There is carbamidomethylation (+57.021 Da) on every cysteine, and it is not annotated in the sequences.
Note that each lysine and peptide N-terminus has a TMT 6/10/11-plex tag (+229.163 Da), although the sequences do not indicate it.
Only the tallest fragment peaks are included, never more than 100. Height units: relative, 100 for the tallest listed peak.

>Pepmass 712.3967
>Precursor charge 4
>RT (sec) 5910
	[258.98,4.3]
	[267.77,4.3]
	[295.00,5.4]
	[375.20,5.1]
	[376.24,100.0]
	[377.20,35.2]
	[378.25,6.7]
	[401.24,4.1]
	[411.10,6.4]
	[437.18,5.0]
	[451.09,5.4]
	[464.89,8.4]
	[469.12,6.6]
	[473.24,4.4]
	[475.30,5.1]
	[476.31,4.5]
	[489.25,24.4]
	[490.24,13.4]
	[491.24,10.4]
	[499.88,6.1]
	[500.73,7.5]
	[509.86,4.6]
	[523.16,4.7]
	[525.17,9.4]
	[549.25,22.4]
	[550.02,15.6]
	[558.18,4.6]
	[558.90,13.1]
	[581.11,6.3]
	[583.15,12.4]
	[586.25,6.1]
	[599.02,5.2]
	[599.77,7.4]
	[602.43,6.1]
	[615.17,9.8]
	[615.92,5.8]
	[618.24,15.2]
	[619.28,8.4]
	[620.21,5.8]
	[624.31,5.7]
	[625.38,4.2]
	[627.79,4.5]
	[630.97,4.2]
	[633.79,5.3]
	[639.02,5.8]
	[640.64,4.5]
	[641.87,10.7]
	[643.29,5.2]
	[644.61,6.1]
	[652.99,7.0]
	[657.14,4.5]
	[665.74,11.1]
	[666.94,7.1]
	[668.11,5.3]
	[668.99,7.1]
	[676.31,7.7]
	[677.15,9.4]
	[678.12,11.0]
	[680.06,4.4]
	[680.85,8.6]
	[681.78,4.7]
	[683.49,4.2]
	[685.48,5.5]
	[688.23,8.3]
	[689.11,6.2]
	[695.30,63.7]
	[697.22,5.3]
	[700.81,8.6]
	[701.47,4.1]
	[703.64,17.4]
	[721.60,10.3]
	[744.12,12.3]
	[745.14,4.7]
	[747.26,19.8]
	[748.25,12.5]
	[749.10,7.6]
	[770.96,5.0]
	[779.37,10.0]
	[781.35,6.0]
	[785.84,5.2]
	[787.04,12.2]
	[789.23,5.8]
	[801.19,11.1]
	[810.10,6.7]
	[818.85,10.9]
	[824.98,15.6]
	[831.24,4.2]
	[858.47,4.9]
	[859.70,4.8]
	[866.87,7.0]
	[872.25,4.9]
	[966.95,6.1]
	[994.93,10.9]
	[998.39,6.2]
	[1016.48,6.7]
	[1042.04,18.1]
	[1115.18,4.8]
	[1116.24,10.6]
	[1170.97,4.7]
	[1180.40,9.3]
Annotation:
- y1, 376.24
- y1 isotope, 377.20
- y2, 489.25
- y3, 618.24
- b10^2+, 665.74
- b4, 688.23
- y10^2+, 695.30
- y4, 747.26
- y4 isotope, 748.25
- b12^2+, 779.37
- b7-H2O, 998.39
- b7, 1016.48
What it could be:
1. TEDLIQSVLTEVEAQTIEELK: firm, 99%
Mods: only the fixed ones
Elemental formula: C119[13C]8H214N26[15N]2O44
Calculated monoisotopic mass: 2845.5578 Da
Mass error: -0.0 ppm
Intensity explained: 33%
Bonds covered: 9 of 20
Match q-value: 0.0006
Measured neutral mass: 2845.558 Da

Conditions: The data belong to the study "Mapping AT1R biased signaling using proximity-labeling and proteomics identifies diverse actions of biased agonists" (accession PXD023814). Organism: Homo sapiens. Sample conditions: material: cells (streptavidin-enriched proximity-labeled proteins); genotype: doxycycline-inducible AT1R-APEX overexpression; extract: biotin-streptavidin enrichment; method: TMT multiplexed labeling, Orbitrap. Proteins were digested with trypsin. The spectra were recorded with CID fragmentation. Expect fragment mass errors of up to 0.5 m/z.